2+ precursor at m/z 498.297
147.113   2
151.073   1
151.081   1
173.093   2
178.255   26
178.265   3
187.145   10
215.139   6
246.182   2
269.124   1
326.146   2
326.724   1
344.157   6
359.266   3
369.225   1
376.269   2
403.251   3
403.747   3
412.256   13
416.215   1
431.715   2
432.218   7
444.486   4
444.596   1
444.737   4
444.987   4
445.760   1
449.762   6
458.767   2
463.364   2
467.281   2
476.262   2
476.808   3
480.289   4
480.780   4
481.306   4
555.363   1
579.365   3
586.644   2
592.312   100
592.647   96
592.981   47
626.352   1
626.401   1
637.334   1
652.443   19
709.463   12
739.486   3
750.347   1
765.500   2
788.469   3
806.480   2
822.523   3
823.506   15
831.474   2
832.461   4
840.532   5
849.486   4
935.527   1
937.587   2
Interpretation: ATNGPPVLVK (0.99)
Modifications: none
Monoisotopic mass: 994.5811 Da
Protein: Chromodomain-helicase-DNA-binding protein 3 (CHD3, Q12873)
Position in protein: 1962-1971
Protein's organism: Homo sapiens
Measured neutral mass: 994.579 Da
Identified fragments:
ion	m/z
y1	147.113
b2	173.093
y2	246.182
b3-H2O	269.124
b4-H2O	326.146
y6^2+	326.724
b4	344.157
y3	359.266
y8-NH3^2+	403.747
y8^2+	412.256
b7	637.334
y6	652.443
y7	709.463
y8-NH3	806.480
y8	823.506
b9-H2O	831.474
b9-NH3	832.461
b9	849.486
Probable co-eluting peptide: RTIAPIIGR [z=2] - y5 555.363, y6 626.401, y7 739.486, b7 765.500, b8 822.523, y8 840.532

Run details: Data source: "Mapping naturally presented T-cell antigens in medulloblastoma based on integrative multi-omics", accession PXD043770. The sample was prepared from Homo sapiens. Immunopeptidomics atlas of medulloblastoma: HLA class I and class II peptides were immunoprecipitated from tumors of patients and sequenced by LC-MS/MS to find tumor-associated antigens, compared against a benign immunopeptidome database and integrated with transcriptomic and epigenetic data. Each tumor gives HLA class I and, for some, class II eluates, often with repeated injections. Experimental condition: material: brain tumor tissue; clinical group: medulloblastoma; extract: HLA class I immunoprecipitation (W6/32). The spectra come from peptides that were not subjected to protease digestion. Precursors were fragmented using CID; instrument: Orbitrap Fusion Lumos.